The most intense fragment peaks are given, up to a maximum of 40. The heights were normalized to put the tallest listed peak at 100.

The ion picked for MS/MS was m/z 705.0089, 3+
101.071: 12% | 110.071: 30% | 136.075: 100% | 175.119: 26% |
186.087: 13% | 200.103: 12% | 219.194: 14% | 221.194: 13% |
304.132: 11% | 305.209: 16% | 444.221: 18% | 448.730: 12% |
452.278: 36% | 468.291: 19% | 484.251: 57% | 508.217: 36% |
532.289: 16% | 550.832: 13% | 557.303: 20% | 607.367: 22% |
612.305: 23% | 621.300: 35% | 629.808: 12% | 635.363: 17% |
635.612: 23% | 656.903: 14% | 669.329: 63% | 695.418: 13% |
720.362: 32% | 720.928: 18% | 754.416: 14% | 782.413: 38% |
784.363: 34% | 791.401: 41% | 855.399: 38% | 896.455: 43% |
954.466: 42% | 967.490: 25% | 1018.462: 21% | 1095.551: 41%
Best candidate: (itraq8)-FC(cam)GINAQYAYIAM(ox)DR [99%]
Modifications: an iTRAQ 8-plex tag on the N-terminus, carbamidomethylation on C2 and oxidation on M13
Monoisotopic mass: 2112.0075 Da
Share of listed intensity explained: 72%
Backbone bonds with an ion: 12 of 14
Order not fixed by the main ion series: A12-D14
Interpreted peaks: 136.075: imm(Y) | 669.329: b3 | 896.455: b5 | 954.466: y8-CH4SO | 791.401: y7-CH4SO | 1095.551: b7 | 782.413: b4 | 855.399: y7 | 452.278: b1 | 508.217: y4 | 621.300: y5 | 784.363: y6 | 720.362: y6-CH4SO | 175.119: y1 | 967.490: b6 | 612.305: b2 | 1018.462: y8 | 557.303: y5-CH4SO | 444.221: y4-CH4SO | 305.209: cleaved tag | 754.416: a4 | 186.087: int. NA | 200.103: int. AQ | 101.071: imm(Q)

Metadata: Origin (species): Phaeodactylum tricornutum. Recorded for this sample: material: cells. Proteolytic enzyme: trypsin. The mass spectrometer used for acquisition was LTQ Orbitrap Velos.